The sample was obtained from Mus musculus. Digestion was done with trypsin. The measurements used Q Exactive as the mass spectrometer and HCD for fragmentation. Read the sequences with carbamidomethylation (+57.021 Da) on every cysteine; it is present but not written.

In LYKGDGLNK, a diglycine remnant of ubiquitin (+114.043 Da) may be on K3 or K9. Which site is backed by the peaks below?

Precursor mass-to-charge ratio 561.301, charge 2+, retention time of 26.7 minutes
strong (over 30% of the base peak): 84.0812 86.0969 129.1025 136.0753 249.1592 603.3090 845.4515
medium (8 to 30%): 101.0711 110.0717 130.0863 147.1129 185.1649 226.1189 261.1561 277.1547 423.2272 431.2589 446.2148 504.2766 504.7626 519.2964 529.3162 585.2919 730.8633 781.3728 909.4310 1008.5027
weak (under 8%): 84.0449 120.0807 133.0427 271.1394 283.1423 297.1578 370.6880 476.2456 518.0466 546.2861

K3 is the modified position, so the peptide reads LYK[GG]GDGLNK. The ions y(1) at 147.1129, y(4) at 431.2589 and y(6) at 603.3090 fit K3 and not K9.

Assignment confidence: 0.99
Matched peaks:
| m/z | ion |
|---|---|
| 84.0812 | immonium K-NH3 |
| 86.0969 | immonium L/I |
| 129.1025 | y(1)-H2O |
| 130.0863 | y(1)-NH3 |
| 136.0753 | immonium Y |
| 147.1129 | y(1) |
| 249.1592 | a(2) |
| 261.1561 | y(2) |
| 277.1547 | b(2) |
| 423.2272 | y(7)++ |
| 431.2589 | y(4) |
| 504.7626 | y(8)++ |
| 519.2964 | b(3) |
| 546.2861 | y(5) |
| 585.2919 | y(6)-H2O |
| 603.3090 | y(6) |
| 845.4515 | y(7) |
| 1008.5027 | y(8) |